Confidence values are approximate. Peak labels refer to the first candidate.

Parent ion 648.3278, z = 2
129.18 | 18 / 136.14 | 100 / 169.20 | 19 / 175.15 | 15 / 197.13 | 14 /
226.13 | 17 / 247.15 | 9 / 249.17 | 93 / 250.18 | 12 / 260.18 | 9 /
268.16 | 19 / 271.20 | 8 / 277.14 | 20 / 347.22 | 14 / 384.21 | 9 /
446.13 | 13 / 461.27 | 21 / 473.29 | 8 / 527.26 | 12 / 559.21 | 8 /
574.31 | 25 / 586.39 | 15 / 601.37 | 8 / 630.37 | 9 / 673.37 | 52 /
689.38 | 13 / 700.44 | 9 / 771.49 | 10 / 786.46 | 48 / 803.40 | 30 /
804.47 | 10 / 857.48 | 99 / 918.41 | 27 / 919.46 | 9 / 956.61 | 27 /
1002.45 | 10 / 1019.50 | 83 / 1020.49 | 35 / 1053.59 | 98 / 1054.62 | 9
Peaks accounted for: 129.18 = y1-H2O; 249.17 = a2; 260.18 = y2; 277.14 = b2; 347.22 = y3; 461.27 = y4; 574.31 = y5; 689.38 = y6; 803.40 = y7; 804.47 = y7 13C; 918.41 = y8; 919.46 = y8 13C; 1002.45 = y9-NH3; 1019.50 = y9; 1020.49 = y9 13C
Possible peptides:
- YLTDNDLNSLK - 99%
Elemental formula: C56H90N14O21
Mass error: +0.4 ppm
Matched intensity: 39%
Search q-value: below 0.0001
From protein: Phycobilisome protein (Tery_3240, Q10ZG9)
Residues: 45-55
Measured neutral mass: 1294.641 Da

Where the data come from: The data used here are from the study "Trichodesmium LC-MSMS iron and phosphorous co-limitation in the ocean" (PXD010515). Species of origin: Trichodesmium erythraeum IMS101. Sample details: strain: IMS101. Digestion enzyme: trypsin. Instrument used: Orbitrap Fusion. Fragments were measured at unit resolution, so match them within 0.5 m/z.